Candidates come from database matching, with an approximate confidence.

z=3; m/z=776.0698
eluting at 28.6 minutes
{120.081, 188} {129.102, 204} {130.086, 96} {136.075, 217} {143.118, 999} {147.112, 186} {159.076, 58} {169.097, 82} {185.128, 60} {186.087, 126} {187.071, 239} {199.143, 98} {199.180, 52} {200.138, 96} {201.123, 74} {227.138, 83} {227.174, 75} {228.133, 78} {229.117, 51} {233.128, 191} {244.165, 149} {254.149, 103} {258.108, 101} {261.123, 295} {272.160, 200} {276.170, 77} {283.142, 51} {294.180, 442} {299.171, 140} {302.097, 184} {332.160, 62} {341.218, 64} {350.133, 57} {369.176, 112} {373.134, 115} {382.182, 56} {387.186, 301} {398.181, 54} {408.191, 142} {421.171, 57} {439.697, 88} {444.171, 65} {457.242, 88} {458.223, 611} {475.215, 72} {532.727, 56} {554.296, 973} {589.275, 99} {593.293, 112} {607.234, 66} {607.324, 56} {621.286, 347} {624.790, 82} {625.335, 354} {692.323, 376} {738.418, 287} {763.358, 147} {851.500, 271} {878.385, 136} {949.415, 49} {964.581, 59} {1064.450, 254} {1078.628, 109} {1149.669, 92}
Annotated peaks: immonium F = 120.081; y1-H2O = 129.102; y1-NH3 = 130.086; immonium Y = 136.075; a1 = 143.118; y1 = 147.112; internal-DA-CO = 159.076; internal-AP = 169.097; internal-IA = 185.128; internal-AN = 186.087; internal-DA = 187.071; internal-LL-CO = 199.180; internal-NL-CO = 200.138; internal-DI-CO = 201.123; internal-LL = 227.174; internal-NL = 228.133; internal-DI = 229.117; internal-PY-CO = 233.128; a2 = 244.165; b2-H2O = 254.149; internal-AAD = 258.108; internal-PY = 261.123; b2 = 272.160; y2-H2O = 276.170; y2 = 294.180; internal-IAN = 299.171; internal-DAD = 302.097; internal-APY = 332.160; internal-NLL = 341.218; internal-DAY = 350.133; b3-H2O = 369.176; internal-ADAD = 373.134; b3 = 387.186; internal-PYF = 408.191; internal-DAYA = 421.171; y3 = 457.242; b4 = 458.223; y4 = 554.296; a5 = 593.293; b5 = 621.286; y5 = 625.335; b6 = 692.323; y6 = 738.418; b7 = 763.358; y7 = 851.500; b8 = 878.385; b9 = 949.415; y8 = 964.581; b10 = 1064.450; y9 = 1078.628; y10 = 1149.669
Best hit: (+57.02)-ITDAYAADADIANLLLAPYFK
Chance of being right: 70%

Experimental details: The proteins were cleaved with trypsin. Setup: Q Exactive HF, HCD.